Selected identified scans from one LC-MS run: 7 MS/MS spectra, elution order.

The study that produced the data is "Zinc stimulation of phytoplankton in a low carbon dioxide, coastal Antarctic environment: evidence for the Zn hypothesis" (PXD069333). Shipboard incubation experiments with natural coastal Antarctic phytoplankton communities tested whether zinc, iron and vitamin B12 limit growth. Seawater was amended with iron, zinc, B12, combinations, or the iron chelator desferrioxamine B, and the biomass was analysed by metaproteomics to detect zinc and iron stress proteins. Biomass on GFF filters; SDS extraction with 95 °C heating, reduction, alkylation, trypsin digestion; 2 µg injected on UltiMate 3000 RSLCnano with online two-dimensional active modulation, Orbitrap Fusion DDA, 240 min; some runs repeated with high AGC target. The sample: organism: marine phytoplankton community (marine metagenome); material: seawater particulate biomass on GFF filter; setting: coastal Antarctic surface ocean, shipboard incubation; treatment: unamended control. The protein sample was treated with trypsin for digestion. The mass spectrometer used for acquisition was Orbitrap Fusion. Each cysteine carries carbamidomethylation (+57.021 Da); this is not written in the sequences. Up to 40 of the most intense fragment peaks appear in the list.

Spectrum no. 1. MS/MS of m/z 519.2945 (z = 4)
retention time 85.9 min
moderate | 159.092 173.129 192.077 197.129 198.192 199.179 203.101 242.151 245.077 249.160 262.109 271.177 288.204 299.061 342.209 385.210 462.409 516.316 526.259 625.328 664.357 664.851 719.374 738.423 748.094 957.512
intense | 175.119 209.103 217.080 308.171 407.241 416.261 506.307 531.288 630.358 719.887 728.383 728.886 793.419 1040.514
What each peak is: 175.12 is y1 +R; 288.20 is y2 +L; 416.26 is y4 +GA; 531.29 is y5 +D; 728.38 is y14^2+; 209.10 is b2 +AH; 308.17 is b3 +V; 407.24 is b4 +V; 506.31 is b5 +V; 271.18 is y2-NH3; 342.21 is y3-NH3; 719.37 is y14-H2O^2+; 242.15 is internal-GAL; 728.89 is y14^2+ isotope
What it could be:
1. AHVVVIAATNRPNSIDGALR - 90%
Elemental formula: C89H152N30O27
Neutral mass: 2073.149 Da
Order taken from the database: A1-H2, A7-I15, G17-A18

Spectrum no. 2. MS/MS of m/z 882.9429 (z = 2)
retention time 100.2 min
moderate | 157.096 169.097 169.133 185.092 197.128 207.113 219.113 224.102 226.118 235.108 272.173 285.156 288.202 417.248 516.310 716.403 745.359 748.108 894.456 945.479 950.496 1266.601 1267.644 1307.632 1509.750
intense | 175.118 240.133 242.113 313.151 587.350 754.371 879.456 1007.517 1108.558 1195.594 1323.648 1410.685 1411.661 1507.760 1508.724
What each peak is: 175.12 is y1 +R; 288.20 is y2 +L; 417.25 is y3 +E; 516.31 is y4 +V; 587.35 is y5 +A; 716.40 is y6 +E; 879.46 is y7 +Y; 950.50 is y8 +A; 1007.52 is y9 +G; 1108.56 is y10 +T; 1195.59 is y11 +S; 1323.65 is y13 +GA; 1410.69 is y14 +S; 1507.76 is y15 +P; 754.37 is y15^2+; 745.36 is y15-H2O^2+; 240.13 is b3-H2O; 157.10 is internal-PS-CO; 169.13 is internal-VP-CO; 185.09 is internal-PS; 197.13 is internal-VP; 207.11 is internal-AY-CO; 224.10 is internal-PSG-H2O; 235.11 is internal-AY; 242.11 is internal-PSG; 313.15 is internal-PSGA
What it could be:
1. ASVPSGASTGAYEAVELR - 99%
Elemental formula: C75H121N21O28
Neutral mass: 1763.871 Da
Order taken from the database: A1-V3, G6-A7

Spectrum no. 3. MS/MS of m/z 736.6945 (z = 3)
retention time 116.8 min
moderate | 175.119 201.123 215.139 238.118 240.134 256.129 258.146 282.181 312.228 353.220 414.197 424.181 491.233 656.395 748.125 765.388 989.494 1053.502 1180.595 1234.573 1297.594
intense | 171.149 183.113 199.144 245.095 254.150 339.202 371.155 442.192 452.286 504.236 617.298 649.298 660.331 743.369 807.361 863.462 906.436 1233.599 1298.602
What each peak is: 504.24 is y4; 660.33 is y6 +GV; 807.36 is y7 +M(+15.99); 906.44 is y8 +V; 1053.50 is y9 +F; 1297.59 is y11 +PM(+15.99); 649.30 is y11^2+; 199.14 is b2 +VV; 312.23 is b3 +I; 258.15 is y2-H2O; 743.37 is y7-CH4SO; 1233.60 is y11-CH4SO; 617.30 is y11-CH4SO^2+; 452.29 is b5-H2O; 171.15 is a2; 183.11 is internal-IS-H2O; 201.12 is internal-IS; 238.12 is internal-SAP-H2O; 245.10 is internal-PM(+15.99); 256.13 is internal-SAP; 371.16 is internal-PSAD; 442.19 is internal-PSADA; 491.23 is internal-PM(+15.99)FV
What it could be:
1. VVISAPSADAPM(+15.99)FVM(+15.99)GVNNEK - 90%
Elemental formula: C95H154N24O32S2
Neutral mass: 2207.062 Da
Order taken from the database: S4-A10, P11-M12, G16-V17, N18-K21

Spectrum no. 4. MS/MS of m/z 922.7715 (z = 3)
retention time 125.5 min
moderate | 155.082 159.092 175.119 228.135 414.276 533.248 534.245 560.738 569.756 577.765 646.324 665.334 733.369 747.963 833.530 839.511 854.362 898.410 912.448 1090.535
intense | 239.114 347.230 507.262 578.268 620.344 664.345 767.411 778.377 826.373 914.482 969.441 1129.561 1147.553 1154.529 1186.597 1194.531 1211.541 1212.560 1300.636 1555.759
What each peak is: 347.23 is y3 +TVK; 507.26 is y4 +C; 620.34 is y5 +L; 767.41 is y6 +F; 914.48 is y7 +F; 1129.56 is y9 +SQ; 1186.60 is y10 +G; 1300.64 is y11 +N; 1555.76 is y14 +PGT; 778.38 is y14^2+; 239.11 is b2 +HT; 664.35 is b7; 898.41 is b9 +SM(+15.99); 969.44 is b10 +A; 1154.53 is b12 +NA; 577.77 is b12^2+; 1211.54 is b13 +G; 533.25 is b6-H2O; 646.32 is b7-H2O; 733.37 is b8-H2O; 1090.54 is b12-CH4SO; 1147.55 is b13-CH4SO; 1194.53 is b13-NH3; 854.36 is b19-NH3^2+; 155.08 is internal-GP
What it could be:
1. HTGPGTLSM(+15.99)ANAGPGTNGSQFFLCTVK - 99%
Elemental formula: C118H184N34O39S2
Neutral mass: 2765.293 Da
Order taken from the database: H1-T2, G3-L7, S8-M9, N11-A12, P14-T16, S19-Q20, T25-K27

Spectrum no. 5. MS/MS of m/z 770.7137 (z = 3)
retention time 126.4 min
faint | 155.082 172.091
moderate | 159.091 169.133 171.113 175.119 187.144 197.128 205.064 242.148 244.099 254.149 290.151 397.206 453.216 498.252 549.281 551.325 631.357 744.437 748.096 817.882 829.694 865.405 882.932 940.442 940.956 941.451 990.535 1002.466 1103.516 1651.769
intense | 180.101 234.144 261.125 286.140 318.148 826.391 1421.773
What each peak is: 234.14 is y2 +SK; 397.21 is y3 +Y; 498.25 is y4 +T; 865.41 is y7 +GFY; 1002.47 is y8 +H; 1103.52 is y9 +T; 1651.77 is y15; 826.39 is y15^2+; 882.93 is y16^2+ +L; 940.44 is y17^2+ +D; 261.13 is b2 +IM(+15.99); 318.15 is b3 +G; 817.88 is y15-NH3^2+; 197.13 is b2-CH4SO; 254.15 is b3-CH4SO; 290.15 is a3; 286.14 is internal-GLD
What it could be:
1. IM(+15.99)GLDLPSGGHLTHGFYTYSK - 99%
Elemental formula: C105H156N26O31S
Neutral mass: 2309.119 Da
Order taken from the database: I1-M2, P7-L12, G15-Y17, S20-K21

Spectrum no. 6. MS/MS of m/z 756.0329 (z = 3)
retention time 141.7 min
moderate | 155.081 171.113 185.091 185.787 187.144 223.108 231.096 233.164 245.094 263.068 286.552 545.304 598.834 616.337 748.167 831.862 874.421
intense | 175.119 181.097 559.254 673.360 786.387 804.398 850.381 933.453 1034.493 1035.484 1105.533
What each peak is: 175.12 is y1 +R; 545.30 is y4 +LQE; 616.34 is y5 +A; 673.36 is y6 +G; 804.40 is y7 +M; 933.45 is y8 +E; 1034.49 is y9 +T; 1105.53 is y10 +A; 245.09 is b2 +M(+15.99)P; 559.25 is b6; 850.38 is b8 +YQ; 786.39 is y7-H2O; 874.42 is y16-NH3^2+; 181.10 is b2-CH4SO; 171.11 is internal-AV; 185.09 is internal-PS; 231.10 is internal-TE
What it could be:
1. M(+15.99)PSAVGYQPTLATEMGALQER - 99%
Elemental formula: C96H156N26O33S2
Neutral mass: 2265.077 Da
Order taken from the database: M1-P2, S3-G6, Y7-Q8, P9-L11, L18-E20

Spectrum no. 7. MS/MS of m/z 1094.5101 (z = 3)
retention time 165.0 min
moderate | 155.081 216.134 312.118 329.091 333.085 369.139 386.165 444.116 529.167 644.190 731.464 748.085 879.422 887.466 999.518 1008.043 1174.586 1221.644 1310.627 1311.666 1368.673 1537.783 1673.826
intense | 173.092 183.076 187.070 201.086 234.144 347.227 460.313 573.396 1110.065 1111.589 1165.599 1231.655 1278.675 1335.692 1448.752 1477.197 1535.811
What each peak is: 234.14 is y2 +SK; 347.23 is y3 +I; 460.31 is y4 +L; 573.40 is y5 +L; 731.46 is y7 +GT; 1221.64 is y13; 1278.68 is y14 +G; 1335.69 is y15 +G; 1448.75 is y16 +L; 1535.81 is y17 +S; 887.47 is y19^2+ +TH; 1008.04 is y21^2+ +QL; 1110.07 is y23^2+ +GF; 201.09 is b2 +EA; 216.13 is y2-H2O; 999.52 is y21-NH3^2+; 1165.60 is y24-NH3^2+; 183.08 is b2-H2O; 312.12 is b3-H2O; 369.14 is b4-H2O; 529.17 is b5-H2O; 644.19 is b6-H2O; 173.09 is a2; 187.07 is internal-EG; 333.09 is internal-GCD
What it could be:
1. EAEGCDCLQGFQLTHSLGGGTGSGMGTLLISK - 90%
Elemental formula: C136H221N39O49S3
Neutral mass: 3280.508 Da
Order taken from the database: E1-A2, E3-Q9, G10-F11, Q12-L13, T14-H15, G20-M25, G26-T27, S31-K32